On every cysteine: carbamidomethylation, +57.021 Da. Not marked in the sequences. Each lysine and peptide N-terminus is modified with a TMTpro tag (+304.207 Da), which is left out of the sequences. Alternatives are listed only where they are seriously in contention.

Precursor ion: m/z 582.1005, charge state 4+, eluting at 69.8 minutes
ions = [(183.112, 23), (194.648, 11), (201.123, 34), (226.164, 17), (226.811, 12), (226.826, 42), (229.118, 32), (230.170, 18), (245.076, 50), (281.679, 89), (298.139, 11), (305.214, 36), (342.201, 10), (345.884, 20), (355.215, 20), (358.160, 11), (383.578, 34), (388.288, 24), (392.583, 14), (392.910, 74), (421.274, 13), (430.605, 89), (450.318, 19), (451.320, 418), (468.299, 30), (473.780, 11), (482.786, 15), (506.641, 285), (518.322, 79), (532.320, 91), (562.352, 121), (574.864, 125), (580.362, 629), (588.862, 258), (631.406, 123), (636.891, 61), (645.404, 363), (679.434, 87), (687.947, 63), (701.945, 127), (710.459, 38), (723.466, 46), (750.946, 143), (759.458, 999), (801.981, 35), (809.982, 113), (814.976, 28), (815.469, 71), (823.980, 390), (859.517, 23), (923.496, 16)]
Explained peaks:
- y1 +K, 451.320
- y1²⁺, 226.164
- y2 +E, 580.362
- y3 +V, 679.434
- y5 +DE, 923.496
- b5²⁺, 482.786
- b6²⁺ +V, 532.320
- b6³⁺, 355.215
- b7²⁺ +I, 588.862
- b7³⁺, 392.910
- b8²⁺ +L, 645.404
- b8³⁺, 430.605
- b9²⁺ +L, 701.945
- b9³⁺, 468.299
- b10²⁺ +D, 759.458
- b10³⁺, 506.641
- b11²⁺ +E, 823.980
- y2-H2O, 562.352
- y2-H2O²⁺, 281.679
- b4-H2O, 859.517
- b5-H2O²⁺, 473.780
- b8-NH3²⁺, 636.891
- b10-NH3²⁺, 750.946
- b11-H2O²⁺, 814.976
- b11-NH3²⁺, 815.469
- internal LD-CO, 201.123
- internal LD, 229.118
- internal DE, 245.076
- internal LLD, 342.201
- internal LDE, 358.160
- tag ion, 305.214
Potential peptides:
* RRPYSVILLDEVEK (high, 99%)
Modified residues: only the fixed ones
Calculated monoisotopic mass: 2324.3713 Da
Intensity explained: 84%
Measured neutral mass: 2324.373 Da
Order taken from the database: R1-S5

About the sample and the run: Proteins were proteolysed with trypsin. The mass spectrometer was Orbitrap Fusion Lumos.